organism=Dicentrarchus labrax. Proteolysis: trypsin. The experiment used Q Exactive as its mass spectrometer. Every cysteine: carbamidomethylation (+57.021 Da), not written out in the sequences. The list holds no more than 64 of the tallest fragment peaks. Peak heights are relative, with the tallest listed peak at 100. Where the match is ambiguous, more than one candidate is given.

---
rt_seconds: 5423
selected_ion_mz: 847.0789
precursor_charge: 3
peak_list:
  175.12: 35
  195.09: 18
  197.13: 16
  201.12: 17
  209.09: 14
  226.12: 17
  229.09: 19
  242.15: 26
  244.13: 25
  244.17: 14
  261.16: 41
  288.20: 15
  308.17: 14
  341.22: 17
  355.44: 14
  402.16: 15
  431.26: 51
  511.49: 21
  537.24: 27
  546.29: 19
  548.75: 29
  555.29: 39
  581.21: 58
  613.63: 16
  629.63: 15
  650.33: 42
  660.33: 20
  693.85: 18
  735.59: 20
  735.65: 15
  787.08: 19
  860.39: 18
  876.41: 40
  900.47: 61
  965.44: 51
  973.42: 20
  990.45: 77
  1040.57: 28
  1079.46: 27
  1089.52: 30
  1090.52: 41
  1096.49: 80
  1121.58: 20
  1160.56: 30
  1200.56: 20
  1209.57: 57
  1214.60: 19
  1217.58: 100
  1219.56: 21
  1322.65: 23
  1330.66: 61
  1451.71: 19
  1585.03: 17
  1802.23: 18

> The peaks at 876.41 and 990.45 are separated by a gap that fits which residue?
The separation is 114.04, consistent with asparagine (N) at residue mass 114.04.

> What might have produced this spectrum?
  GHLDNISNNMLIGAVNSENDGINK, 99%

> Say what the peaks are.
1217.58 = y(12) | 1096.49 = b(10) | 990.45 = y(9) | 1330.66 = y(13) | 1209.57 = b(11) | 431.26 = y(4) | 965.44 = b(9) | 650.33 = b(6) | 261.16 = y(2) | 1090.52 = y(10) isotope | 876.41 = y(8) | 1089.52 = y(10) | 1160.56 = y(11) | 548.75 = b(10)++ | 1079.46 = b(10)-NH3 | 537.24 = b(5) | 242.15 = internal IGA | 244.13 = y(2)-NH3 | 1322.65 = b(12) | 660.33 = y(6) | 973.42 = y(9)-NH3 | 1200.56 = y(12)-NH3 | 546.29 = y(5) | 229.09 = internal NN | 195.09 = b(2) | 341.22 = internal IGAV | 201.12 = internal IS | 308.17 = b(3)

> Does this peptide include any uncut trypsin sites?
No missed sites.